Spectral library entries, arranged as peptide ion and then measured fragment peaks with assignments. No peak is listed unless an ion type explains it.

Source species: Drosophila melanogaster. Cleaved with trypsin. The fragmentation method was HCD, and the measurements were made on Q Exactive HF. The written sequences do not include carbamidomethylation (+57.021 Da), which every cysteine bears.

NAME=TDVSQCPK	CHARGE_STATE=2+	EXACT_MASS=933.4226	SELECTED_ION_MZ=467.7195
70.07; 21% (Imm-P) | 72.08; 100% (Imm-V) | 74.06; 57% (a(1)) | 84.05; 38% (Imm-Q-NH3) | 84.08; 45% (Imm-K-NH3) | 88.04; 5% (Imm-D) | 101.07; 25% (Imm-Q) | 129.10; 64% (y(1)-H2O) | 130.09; 22% (y(1)-NH3) | 133.04; 11% (Imm-C(cam))
147.11; 52% (y(1)) | 189.09; 50% (a(2)) | 217.08; 85% (b(2)) | 244.17; 39% (y(2)) | 404.20; 26% (y(3)) | 475.20; 6% (internal VSQC) | 515.23; 6% (y(4)-NH3) | 532.26; 8% (y(4)) | 619.29; 74% (y(5)) | 718.36; 28% (y(6))
Assignment confidence: 99%